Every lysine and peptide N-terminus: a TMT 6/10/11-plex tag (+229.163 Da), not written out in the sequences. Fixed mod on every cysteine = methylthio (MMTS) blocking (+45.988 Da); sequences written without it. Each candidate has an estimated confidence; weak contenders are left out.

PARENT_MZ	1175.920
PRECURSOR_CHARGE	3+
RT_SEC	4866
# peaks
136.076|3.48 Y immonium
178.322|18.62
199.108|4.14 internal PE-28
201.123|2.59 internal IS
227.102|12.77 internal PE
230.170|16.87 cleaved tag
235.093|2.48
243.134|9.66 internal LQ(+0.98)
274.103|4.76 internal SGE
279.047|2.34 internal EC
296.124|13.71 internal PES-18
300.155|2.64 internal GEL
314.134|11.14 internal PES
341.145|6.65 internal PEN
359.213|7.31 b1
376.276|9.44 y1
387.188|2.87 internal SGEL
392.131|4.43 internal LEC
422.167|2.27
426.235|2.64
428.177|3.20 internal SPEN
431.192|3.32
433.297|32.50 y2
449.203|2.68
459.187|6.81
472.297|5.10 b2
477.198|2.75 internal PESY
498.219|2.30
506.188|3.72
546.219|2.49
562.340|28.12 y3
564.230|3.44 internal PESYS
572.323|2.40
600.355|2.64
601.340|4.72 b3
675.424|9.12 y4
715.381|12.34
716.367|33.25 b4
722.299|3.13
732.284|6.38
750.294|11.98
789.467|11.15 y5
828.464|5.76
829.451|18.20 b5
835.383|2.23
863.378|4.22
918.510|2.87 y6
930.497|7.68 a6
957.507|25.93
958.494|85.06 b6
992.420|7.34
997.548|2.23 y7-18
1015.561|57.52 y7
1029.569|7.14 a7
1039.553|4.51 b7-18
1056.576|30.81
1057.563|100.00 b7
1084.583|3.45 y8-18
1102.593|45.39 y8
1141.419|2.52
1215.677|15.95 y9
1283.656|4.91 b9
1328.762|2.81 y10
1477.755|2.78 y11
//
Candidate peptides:
* ELQ(+0.98)DIEVPESYSGELECIISPENIEGK (95%)
Molecular formula: C147[13C]8H247N31[15N]2O55S2; Monoisotopic mass: 3524.7196 Da; Matched intensity: 79%; From protein: Titin (Ttn, A2ASS6); Position in protein: 2278-2304; Protein's organism: Mus musculus; Observed mass: 3524.738 Da; Order taken from the database: P8-E9, S10-E16

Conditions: In terms of species, the sample is from Mus musculus. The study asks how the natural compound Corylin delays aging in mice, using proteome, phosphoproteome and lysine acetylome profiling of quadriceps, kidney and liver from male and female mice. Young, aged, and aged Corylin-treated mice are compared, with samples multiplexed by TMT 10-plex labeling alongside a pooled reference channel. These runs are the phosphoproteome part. The peptides result from digestion with trypsin. Mass spectrometer: Orbitrap Fusion Lumos.